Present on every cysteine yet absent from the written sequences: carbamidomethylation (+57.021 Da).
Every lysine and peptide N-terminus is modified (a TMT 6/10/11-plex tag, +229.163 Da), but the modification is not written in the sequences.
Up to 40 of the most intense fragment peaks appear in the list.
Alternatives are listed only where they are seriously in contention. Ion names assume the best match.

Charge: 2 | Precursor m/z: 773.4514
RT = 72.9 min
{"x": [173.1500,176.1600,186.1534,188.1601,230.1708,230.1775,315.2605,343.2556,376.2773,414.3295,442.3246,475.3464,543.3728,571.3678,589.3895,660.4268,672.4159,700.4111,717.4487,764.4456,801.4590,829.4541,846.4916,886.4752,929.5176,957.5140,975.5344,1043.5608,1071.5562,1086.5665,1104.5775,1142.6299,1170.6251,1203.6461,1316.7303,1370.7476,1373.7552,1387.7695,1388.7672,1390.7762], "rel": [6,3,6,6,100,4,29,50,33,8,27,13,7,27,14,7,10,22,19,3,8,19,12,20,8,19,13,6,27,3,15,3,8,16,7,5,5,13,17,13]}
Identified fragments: [(376.28, "y1"), (475.35, "y2"), (589.39, "y3"), (660.43, "y4"), (717.45, "y5"), (846.49, "y6"), (975.53, "y7"), (1104.58, "y8"), (1203.65, "y9"), (343.26, "b1"), (442.32, "b2"), (571.37, "b3"), (700.41, "b4"), (829.45, "b5"), (886.48, "b6"), (957.51, "b7"), (1071.56, "b8"), (1170.63, "b9"), (1086.57, "y8-H2O"), (315.26, "a1"), (414.33, "a2"), (543.37, "a3"), (672.42, "a4"), (801.46, "a5"), (929.52, "a7"), (1043.56, "a8"), (1142.63, "a9"), (764.45, "prec-H2O 2+"), (230.17, "tag ion")]
Best match: LVEEEGANVK
Reliability: 0.99
Mods: only the fixed ones
Bonds covered: 9 of 9
Precursor neutral mass: 1544.888 Da
Residues the ladder does not order: none

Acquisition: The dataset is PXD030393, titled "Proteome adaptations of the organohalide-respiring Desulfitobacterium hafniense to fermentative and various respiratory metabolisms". The sample is from Desulfitobacterium hafniense DCB-2. Sample conditions: strain: DCB-2; material: cells; extract: OFF-Gel peptide fraction; fraction: 01. Enzyme: trypsin. Instrument: Orbitrap Fusion Lumos (fragmentation by HCD).